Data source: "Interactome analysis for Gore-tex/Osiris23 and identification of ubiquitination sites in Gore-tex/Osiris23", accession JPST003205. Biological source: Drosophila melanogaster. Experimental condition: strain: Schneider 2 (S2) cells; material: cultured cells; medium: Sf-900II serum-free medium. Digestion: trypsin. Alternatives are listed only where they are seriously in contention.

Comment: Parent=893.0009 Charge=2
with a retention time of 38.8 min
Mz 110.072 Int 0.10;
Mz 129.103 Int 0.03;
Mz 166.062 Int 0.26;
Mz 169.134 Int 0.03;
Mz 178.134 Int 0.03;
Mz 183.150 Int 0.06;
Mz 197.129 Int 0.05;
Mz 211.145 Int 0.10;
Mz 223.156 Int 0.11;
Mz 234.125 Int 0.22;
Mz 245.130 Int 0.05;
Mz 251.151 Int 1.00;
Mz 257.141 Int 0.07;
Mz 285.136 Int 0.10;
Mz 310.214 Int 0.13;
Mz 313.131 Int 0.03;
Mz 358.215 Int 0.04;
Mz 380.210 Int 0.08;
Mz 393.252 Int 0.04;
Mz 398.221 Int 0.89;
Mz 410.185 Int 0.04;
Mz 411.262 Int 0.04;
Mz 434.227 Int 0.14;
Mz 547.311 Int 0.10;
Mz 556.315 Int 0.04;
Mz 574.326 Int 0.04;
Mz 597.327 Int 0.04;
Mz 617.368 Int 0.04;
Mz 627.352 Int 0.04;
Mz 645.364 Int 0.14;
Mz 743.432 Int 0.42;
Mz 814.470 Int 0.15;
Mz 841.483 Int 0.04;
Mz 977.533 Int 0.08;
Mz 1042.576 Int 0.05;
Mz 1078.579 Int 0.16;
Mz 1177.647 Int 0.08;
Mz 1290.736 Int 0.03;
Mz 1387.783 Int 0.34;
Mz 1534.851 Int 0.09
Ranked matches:
1. IHFPLVTYAPVISAEK (confidence 99%)
PTMs: none
Molecular formula: C86H133N19O22
Intensity explained: 86%
Bonds covered: 10 of 15
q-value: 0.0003
Neutral mass: 1783.987 Da
Assigned peaks:
m/z 110.07: H immonium
m/z 129.10: y1-H2O
m/z 169.13: int(PV-CO)
m/z 183.15: int(PL-CO)
m/z 197.13: int(PV)
m/z 211.15: int(PL)
m/z 223.16: a2
m/z 245.13: int(FP)
m/z 251.15: b2
m/z 257.14: int(HF-CO)
m/z 285.14: int(HF)
m/z 310.21: int(PLV)
m/z 358.22: int(FPL)
m/z 380.21: b3-H2O
m/z 398.22: b3
m/z 411.26: int(PLVT)
m/z 434.23: y4
m/z 547.31: y5
m/z 574.33: int(PLVTY)
m/z 597.33: int(PVISAE)
m/z 645.36: int(PLVTYA)
m/z 743.43: y7
m/z 814.47: y8
m/z 977.53: y9
m/z 1042.58: b9
m/z 1078.58: y10
m/z 1177.65: y11
m/z 1290.74: y12
m/z 1387.78: y13
m/z 1534.85: y14